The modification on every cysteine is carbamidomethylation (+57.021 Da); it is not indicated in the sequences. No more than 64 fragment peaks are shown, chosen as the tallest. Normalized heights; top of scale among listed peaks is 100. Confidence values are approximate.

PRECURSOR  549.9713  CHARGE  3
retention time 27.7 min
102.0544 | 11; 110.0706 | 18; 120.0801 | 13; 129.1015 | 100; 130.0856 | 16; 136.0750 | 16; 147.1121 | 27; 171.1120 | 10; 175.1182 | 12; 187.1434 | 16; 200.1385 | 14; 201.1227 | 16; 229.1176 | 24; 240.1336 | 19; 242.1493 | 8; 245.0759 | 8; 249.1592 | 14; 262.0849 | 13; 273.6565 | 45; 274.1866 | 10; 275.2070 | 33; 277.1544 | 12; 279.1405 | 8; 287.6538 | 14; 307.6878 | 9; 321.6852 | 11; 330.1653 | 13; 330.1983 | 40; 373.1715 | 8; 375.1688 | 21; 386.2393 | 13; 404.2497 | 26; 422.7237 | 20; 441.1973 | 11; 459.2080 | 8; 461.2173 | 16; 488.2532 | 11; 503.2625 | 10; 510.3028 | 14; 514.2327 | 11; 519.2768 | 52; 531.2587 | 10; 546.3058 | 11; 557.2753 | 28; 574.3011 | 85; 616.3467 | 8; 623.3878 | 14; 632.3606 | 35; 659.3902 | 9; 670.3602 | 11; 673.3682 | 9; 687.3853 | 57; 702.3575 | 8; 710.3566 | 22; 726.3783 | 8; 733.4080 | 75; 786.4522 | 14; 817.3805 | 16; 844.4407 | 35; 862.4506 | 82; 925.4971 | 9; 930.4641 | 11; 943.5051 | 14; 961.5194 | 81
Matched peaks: 102.0544 (imm E), 129.1015 (y1-18), 130.0856 (y1-17), 147.1121 (y1), 200.1385 (b2), 201.1227 (int VE-28), 229.1176 (int VE), 245.0759 (int DE), 262.0849 (int M[+15.9949]N), 275.2070 (y2), 279.1405 (b5-17^2+), 287.6538 (b5^2+), 330.1653 (int VET), 373.1715 (int DEK), 375.1688 (int M[+15.9949]NL), 386.2393 (y3-18), 404.2497 (y3), 422.7237 (y7-18^2+), 459.2080 (int ETID), 461.2173 (b4), 488.2532 (int M[+15.9949]NLI), 503.2625 (int KM[+15.9949]NL), 510.3028 (b5-64), 519.2768 (y4), 546.3058 (a5), 557.2753 (b5-17), 574.3011 (b5), 623.3878 (b6-64), 632.3606 (y5), 659.3902 (a6), 670.3602 (b6-17), 687.3853 (b6), 733.4080 (y6), 786.4522 (b7), 844.4407 (y7-18), 862.4506 (y7), 943.5051 (y8-18), 961.5194 (y8)
Best match: AKM[+15.9949]NLIVETIDEKK (99%)
PTMs: oxidation on M3; Error: +0.5 ppm; Share of listed intensity explained: 74%; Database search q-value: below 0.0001; Measured neutral mass: 1646.892 Da

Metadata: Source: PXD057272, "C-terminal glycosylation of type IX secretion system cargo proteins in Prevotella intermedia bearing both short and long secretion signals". The material is from Prevotella intermedia ATCC 25611 = DSM 20706. Recorded for this sample: strain: ATCC 25611; medium: brain-heart infusion and tryptic soy broth with hemin, vitamin K and cysteine; time: 24 h growth. Protease used: trypsin. The spectra were recorded on Orbitrap Fusion Lumos.